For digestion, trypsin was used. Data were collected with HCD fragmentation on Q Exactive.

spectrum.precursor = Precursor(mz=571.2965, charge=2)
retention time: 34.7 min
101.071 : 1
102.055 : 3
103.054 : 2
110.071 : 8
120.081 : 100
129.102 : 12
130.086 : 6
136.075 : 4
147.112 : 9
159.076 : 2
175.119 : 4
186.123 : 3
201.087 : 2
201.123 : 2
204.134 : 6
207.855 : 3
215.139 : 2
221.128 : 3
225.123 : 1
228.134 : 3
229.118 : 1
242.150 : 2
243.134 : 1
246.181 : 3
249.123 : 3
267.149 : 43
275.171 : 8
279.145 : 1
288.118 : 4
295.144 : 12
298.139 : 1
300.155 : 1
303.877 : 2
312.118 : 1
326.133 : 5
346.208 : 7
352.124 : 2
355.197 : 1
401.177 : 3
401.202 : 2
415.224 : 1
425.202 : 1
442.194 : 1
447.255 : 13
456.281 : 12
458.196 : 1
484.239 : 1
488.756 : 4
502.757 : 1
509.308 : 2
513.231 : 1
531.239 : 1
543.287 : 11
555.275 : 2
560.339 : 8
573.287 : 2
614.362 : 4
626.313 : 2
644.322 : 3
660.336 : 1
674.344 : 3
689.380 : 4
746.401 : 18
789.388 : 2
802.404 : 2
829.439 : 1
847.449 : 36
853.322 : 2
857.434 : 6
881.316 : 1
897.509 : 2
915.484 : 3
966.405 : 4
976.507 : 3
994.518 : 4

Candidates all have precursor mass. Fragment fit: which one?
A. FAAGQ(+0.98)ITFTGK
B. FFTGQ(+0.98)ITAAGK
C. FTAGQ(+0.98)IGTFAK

Result: B, FFTGQ(+0.98)ITAAGK.

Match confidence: 0.99
Peak identities: imm F (120.081), y1-18 (129.102), y1-17 (130.086), y1 (147.112), internal-TG (159.076), y2-18 (186.123), y2 (204.134), internal-IT (215.139), internal-FT-28 (221.128), internal-Q(+0.98)I (243.134), internal-FT (249.123), a2 (267.149), y3 (275.171), internal-TGQ(+0.98) (288.118), b2 (295.144), internal-GQ(+0.98)I (300.155), y4 (346.208), internal-TGQ(+0.98)I (401.202), y9-18^2 (415.224), y5 (447.255), y10-18^2 (488.756), y6 (560.339), y7 (689.380), y8 (746.401), y9-18 (829.439), y9 (847.449), y10-18 (976.507), y10 (994.518)